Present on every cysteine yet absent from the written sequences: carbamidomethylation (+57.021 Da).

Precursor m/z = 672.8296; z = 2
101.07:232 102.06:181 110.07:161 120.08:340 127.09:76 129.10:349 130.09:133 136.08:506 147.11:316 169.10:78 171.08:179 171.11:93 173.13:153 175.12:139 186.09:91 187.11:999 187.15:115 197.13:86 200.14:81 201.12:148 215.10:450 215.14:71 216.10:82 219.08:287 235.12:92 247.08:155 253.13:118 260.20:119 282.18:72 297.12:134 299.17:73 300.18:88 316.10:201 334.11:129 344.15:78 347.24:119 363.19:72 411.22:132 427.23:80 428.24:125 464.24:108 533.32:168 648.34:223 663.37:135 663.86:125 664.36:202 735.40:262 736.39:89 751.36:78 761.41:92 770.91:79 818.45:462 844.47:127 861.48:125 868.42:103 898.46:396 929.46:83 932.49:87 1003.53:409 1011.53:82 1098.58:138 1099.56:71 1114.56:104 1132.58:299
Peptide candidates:
- DMSLYASLTSEK (99%)
Mods: none | Calculated monoisotopic mass: 1343.6279 Da | Error: +12.5 ppm | Cleavages seen: 8 of 11 | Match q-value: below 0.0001 | Protein match: Microtubule-associated protein 1B (MAP1B, P46821) | Location: 1758-1769 | Order taken from the database: D1-M2, S7-L8, S10-E11
Identified fragments: 147.11 = y1 | 363.19 = y3 | 464.24 = y4 | 664.36 = y6 | 735.40 = y7 | 898.46 = y8 | 1011.53 = y9 | 1098.58 = y10 | 247.08 = b2 | 334.11 = b3 | 129.10 = y1-H2O | 130.09 = y1-NH3 | 316.10 = b3-H2O | 219.08 = a2 | 102.06 = E immonium | 136.08 = Y immonium

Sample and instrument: Organism of origin: Homo sapiens. Sample details: strain: HK-2; material: cells. The digest was prepared with trypsin. Spectra from Q Exactive, fragmentation method HCD.